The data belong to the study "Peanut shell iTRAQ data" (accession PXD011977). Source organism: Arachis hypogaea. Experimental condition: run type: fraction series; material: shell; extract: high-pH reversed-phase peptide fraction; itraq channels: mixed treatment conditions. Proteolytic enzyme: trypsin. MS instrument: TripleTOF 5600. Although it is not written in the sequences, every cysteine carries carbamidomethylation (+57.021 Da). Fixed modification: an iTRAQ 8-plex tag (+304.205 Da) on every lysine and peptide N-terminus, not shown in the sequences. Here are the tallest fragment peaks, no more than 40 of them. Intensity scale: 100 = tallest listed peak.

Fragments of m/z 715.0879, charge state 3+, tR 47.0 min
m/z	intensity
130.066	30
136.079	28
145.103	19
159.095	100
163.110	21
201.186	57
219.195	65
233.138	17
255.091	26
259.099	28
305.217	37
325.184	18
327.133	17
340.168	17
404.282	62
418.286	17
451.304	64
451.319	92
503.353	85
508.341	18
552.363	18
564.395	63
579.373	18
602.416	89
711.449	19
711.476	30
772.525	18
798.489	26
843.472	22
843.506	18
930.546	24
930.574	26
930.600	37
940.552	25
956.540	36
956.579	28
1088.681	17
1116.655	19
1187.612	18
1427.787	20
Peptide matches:
* VVVLGTGWAGTSFLK (99%)
Formula: C87[13C]14H163N23[15N]2O25
Mass error: -11.4 ppm
Explained intensity: 41%
Cleavages seen: 11 of 14
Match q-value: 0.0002
Measured neutral mass: 2142.242 Da
Residues the ladder does not order: L4-G5, T6-G7, G10-T11
Matched peaks:
130.066	30	?
136.079	28	?
145.103	19	?
159.095	100	?
163.110	21	?
201.186	57	?
219.195	65	?
233.138	17	?
255.091	26	?
259.099	28	?
305.217	37	?
325.184	18	?
327.133	17	?
340.168	17	?
404.282	62	b1
418.286	17	?
451.304	64	?
451.319	92	y1
503.353	85	b2
508.341	18	?
552.363	18	?
564.395	63	y2
579.373	18	?
602.416	89	b3
711.449	19	?
711.476	30	y3
772.525	18	b5
798.489	26	y4
843.472	22	?
843.506	18	?
930.546	24	?
930.574	26	?
930.600	37	b7
940.552	25	?
956.540	36	?
956.579	28	y6
1088.681	17	a8
1116.655	19	b8
1187.612	18	?
1427.787	20	?